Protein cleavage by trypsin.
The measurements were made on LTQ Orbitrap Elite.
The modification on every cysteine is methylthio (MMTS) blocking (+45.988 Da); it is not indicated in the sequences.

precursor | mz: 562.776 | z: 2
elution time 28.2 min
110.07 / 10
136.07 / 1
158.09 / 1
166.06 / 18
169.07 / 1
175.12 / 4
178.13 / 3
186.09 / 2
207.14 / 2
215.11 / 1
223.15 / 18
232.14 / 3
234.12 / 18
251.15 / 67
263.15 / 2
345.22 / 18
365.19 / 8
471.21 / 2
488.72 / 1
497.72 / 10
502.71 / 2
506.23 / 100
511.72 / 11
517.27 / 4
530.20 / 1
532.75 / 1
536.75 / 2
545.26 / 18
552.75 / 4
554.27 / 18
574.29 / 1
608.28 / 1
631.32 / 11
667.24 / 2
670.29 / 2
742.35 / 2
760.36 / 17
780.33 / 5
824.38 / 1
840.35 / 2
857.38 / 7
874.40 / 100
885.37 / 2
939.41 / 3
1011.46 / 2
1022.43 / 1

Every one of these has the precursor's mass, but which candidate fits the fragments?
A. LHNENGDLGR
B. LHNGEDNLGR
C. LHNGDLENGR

Answer A: LHNENGDLGR. Matching b and y ions: 13 for A, 11 for B and 8 for C.

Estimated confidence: 99%
Identified fragments:
175.12,y1
232.14,y2
345.22,y3
517.27,y5
631.32,y6
760.36,y7
874.40,y8
1011.46,y9
506.23,y9 2+
251.15,b2
365.19,b3
608.28,b5
780.33,b7
158.09,y1-NH3
215.11,y2-NH3
742.35,y7-H2O
857.38,y8-NH3
497.72,y9-NH3 2+
223.15,a2
554.27,prec-NH3 2+
110.07,H immonium